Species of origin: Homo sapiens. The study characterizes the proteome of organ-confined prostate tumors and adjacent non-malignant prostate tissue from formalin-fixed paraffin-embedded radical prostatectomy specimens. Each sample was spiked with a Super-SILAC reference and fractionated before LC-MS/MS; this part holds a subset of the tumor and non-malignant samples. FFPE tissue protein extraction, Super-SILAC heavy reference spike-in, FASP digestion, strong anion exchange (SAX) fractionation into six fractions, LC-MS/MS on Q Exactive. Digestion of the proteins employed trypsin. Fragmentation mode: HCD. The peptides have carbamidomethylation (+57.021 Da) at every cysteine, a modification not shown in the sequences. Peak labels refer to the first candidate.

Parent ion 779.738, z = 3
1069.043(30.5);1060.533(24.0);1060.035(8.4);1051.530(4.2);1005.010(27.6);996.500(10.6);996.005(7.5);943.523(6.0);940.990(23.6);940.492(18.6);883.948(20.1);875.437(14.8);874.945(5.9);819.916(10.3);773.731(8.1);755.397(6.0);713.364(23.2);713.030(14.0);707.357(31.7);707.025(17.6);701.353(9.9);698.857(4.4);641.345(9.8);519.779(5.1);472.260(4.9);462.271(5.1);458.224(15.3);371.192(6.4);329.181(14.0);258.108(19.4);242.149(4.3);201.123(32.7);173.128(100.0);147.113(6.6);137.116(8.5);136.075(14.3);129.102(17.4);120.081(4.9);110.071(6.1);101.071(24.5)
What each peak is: Q immonium (101.071); y_1-H2O (129.102); Y immonium (136.075); y_1 (147.113); a_2 (173.128); b_2 (201.123); int(IQ) (242.149); int(QE) (258.108); b_3 (329.181); int(IQE) (371.192); b_4 (458.224); y_7++ (462.271); y_8++ (519.779); y_10++ (641.345); y_11++ (698.857); y_17+++ (713.030); y_17+++ 13C (713.364); y_12++ (755.397); precursor-H2O+++ (773.731); y_13++ (819.916); y_14-H2O++ (874.945); y_14-NH3++ (875.437); y_14++ (883.948); y_15++ (940.492); y_15++ 13C (940.990); y_16-H2O++ (996.005); y_16-NH3++ (996.500); y_16++ (1005.010); y_17-H2O++ (1060.035); y_17-NH3++ (1060.533); y_17++ (1069.043)
Suggested sequence: SIQEIQELDKDDESLRKYK (prob. 0.99)
Modifications: none
Theoretical neutral mass: 2336.1860 Da
Backbone bonds with an ion: 11 of 18
Protein: Rho GDP-dissociation inhibitor 1 (ARHGDIA, P52565)
Protein's organism: Homo sapiens
Neutral mass: 2336.192 Da